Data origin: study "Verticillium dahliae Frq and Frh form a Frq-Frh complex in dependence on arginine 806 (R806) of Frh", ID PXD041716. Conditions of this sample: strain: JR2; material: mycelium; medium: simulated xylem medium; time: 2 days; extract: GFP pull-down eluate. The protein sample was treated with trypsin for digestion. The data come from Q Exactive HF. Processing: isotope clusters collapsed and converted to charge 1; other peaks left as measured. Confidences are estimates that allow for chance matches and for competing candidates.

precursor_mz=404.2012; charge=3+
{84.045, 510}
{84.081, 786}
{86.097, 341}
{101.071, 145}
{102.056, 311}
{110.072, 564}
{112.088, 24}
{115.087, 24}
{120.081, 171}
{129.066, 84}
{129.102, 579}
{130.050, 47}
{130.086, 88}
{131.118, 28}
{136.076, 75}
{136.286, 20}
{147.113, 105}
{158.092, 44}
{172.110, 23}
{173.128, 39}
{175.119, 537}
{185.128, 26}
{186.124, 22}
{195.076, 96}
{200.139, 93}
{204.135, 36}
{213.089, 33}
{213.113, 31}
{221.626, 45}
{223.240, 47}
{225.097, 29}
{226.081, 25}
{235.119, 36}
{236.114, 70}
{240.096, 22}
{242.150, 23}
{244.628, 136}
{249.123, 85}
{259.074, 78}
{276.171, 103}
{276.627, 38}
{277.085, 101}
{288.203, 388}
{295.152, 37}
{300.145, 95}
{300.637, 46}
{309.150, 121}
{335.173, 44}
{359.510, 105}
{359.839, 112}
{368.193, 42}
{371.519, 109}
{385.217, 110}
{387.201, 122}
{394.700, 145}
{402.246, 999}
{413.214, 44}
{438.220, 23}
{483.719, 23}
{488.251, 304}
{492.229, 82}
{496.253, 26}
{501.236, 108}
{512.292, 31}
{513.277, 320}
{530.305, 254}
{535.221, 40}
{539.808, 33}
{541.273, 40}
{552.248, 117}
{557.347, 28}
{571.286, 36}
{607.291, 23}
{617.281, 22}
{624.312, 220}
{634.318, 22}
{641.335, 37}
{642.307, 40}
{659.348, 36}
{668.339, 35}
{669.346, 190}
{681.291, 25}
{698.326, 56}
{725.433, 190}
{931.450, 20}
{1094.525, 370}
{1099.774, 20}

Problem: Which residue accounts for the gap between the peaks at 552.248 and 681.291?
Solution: A difference of 129.043 is observed; it matches glutamate (E), residue mass 129.043.

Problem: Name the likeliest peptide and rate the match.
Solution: KFEM[+15.9949]EQNLR
How sure: 99%
Other candidates: none

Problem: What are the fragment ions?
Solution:
mz,ion
84.045,imm. E-H2O
84.081,imm. K-NH3
86.097,imm. L/I
101.071,imm. Q
102.056,imm. E
112.088,imm. R-NH3
120.081,imm. F
158.092,y1-NH3
175.119,y1
276.171,b2
276.627,b4++
288.203,y2
385.217,y3-NH3
387.201,b3-H2O
402.246,y3
488.251,b4-CH4SO
512.292,y4-H2O
513.277,y4-NH3
530.305,y4
535.221,b4-NH3
552.248,b4
641.335,y5-H2O
659.348,y5
681.291,b5

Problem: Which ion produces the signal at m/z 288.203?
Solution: At m/z 288.203 the ion is y2, which denotes the last 2 residues (LR), charge 1+.